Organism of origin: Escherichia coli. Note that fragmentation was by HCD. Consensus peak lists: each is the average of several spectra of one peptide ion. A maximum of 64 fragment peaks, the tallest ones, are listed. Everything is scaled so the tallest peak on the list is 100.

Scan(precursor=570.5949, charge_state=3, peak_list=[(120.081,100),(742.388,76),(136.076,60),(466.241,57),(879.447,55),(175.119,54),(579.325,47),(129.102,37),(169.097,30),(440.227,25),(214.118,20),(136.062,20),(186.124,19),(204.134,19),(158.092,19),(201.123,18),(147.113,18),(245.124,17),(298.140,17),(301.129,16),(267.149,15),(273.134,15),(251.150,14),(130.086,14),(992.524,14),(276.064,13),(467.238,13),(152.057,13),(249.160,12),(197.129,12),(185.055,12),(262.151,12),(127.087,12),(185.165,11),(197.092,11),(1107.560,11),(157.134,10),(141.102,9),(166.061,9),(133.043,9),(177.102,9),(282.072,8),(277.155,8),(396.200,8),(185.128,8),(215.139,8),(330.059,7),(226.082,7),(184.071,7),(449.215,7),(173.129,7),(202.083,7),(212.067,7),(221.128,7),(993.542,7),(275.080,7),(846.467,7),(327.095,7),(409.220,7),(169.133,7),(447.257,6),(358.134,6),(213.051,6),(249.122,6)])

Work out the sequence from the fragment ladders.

Precursor m/z = 570.5949, charge = 3+, neutral mass = 1708.763 Da.

y ions: C-terminus first, starting mass water plus a proton (19.018):
y1 175.119: +156.101 = R
y2 262.151: +87.032 = S
y3 409.220: +147.069 = F
y4 466.241: +57.021 = G
y5 579.325: +113.084 = L/I
y6 742.388: +163.063 = Y
y7 879.447: +137.059 = H
y8 992.524: +113.077 = L/I
y9 1107.560: +115.036 = D
From the last y ion up to MH+: 602.21 = a gap, left open

So far the sequence reads {602.21}DLHYLGFSR, with masses in place of the unread parts. L stands for leucine or isoleucine, which have the same mass.

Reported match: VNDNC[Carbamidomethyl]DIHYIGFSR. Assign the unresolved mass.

602.21 = VNDNC[Carbamidomethyl] (calculated 602.212)
Its calculated mass is 1708.763 Da, and the precursor gives 1708.763.

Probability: 0.99
Peaks accounted for: immonium F 120.081 | immonium C(cam) 133.043 | immonium Y 136.076 | y1-NH3 158.092 | y1 175.119 | a2 186.124 | b2-NH3 197.092 | b2 214.118 | y2-NH3 245.124 | int(YI-CO) 249.160 | int(IH) 251.150 | y2 262.151 | int(HY-CO) 273.134 | int(NC[Carbamidomethyl]) 275.080 | int(C[Carbamidomethyl]D) 276.064 | int(YI) 277.155 | int(HY) 301.129 | y3 409.220 | y7^2+ 440.227 | y4-NH3 449.215 | y4 466.241 | y4 M+1 467.238 | y5 579.325 | y6 742.388 | y7 879.447 | y8 992.524 | y8 M+1 993.542 | y9 1107.560